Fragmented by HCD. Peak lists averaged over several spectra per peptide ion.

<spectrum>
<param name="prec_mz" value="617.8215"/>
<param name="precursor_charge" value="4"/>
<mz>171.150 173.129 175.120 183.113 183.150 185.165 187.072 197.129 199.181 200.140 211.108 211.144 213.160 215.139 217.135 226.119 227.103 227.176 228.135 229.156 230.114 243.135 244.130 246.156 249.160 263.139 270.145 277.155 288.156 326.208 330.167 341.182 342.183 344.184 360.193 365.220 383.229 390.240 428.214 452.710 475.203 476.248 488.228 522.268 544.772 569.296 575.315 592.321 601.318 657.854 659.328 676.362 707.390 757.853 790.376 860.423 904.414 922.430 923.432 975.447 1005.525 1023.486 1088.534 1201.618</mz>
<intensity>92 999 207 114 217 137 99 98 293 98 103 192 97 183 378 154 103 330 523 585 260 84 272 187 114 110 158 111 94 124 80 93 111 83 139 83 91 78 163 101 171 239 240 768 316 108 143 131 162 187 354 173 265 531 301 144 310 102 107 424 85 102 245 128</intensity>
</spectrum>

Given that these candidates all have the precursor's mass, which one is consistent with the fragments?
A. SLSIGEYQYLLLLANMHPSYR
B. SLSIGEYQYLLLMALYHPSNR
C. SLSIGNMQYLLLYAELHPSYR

SLSIGEYQYLLLLANMHPSYR, choice A.

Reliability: high, 99%
Labelled peaks:
173.13 a2
175.12 y1
183.11 b2-H2O
187.07 int. GE
199.18 int. LL-CO
227.18 int. LL
249.16 int. YL-CO
270.15 b3-H2O
277.16 int. YL
288.16 b3
330.17 y5^2
383.23 b4-H2O
390.24 int. YLL
452.71 y7^2
488.23 y8^2
522.27 y4
544.77 y9^2
569.30 b6-H2O
601.32 y10^2
657.85 y11^2
659.33 y5
790.38 y6
860.42 b8-H2O
904.41 y7
975.45 y8
1023.49 b9-H2O
1088.53 y9
1201.62 y10